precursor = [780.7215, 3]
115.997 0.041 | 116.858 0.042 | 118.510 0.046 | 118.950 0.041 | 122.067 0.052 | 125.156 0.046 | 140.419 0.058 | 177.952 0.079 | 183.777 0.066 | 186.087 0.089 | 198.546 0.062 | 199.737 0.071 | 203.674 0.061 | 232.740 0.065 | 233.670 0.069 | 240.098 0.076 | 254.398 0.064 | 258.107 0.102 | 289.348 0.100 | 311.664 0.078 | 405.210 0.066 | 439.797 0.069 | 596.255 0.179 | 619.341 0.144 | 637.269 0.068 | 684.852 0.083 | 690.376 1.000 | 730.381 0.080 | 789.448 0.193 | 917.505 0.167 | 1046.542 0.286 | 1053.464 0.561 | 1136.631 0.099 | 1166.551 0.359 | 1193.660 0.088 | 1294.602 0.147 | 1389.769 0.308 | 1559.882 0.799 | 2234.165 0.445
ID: NAVLEHMEELQEQVATLTER
Assignment confidence: high
Calculated mass: 2339.1427 Da
Source protein: Formin-like protein 1 (Fmnl1, Q9JL26)
Position in protein: 394-413
Residues whose order the peaks leave open: N1-A2, V3-E9, T16-L17, T18-R20
Fragment assignments: 405.210 is y3 | 619.341 is y5 | 690.376 is y6 | 789.448 is y7 | 917.505 is y8 | 1046.542 is y9 | 186.087 is b2 | 1053.464 is b9 | 1166.551 is b10 | 1294.602 is b11 | 240.098 is int(QE-H2O) | 258.107 is int(QE)

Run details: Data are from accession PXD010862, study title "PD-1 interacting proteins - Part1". The sample material stems from Mus musculus. Experimental condition: material: CD4+ effector T cells; extract: Strep-Tactin affinity purification of PD-1 complexes. enzyme=trypsin. The instrument in this experiment was Orbitrap Fusion Lumos. Where isotope peaks gave a fragment's charge, it was converted to its singly charged m/z.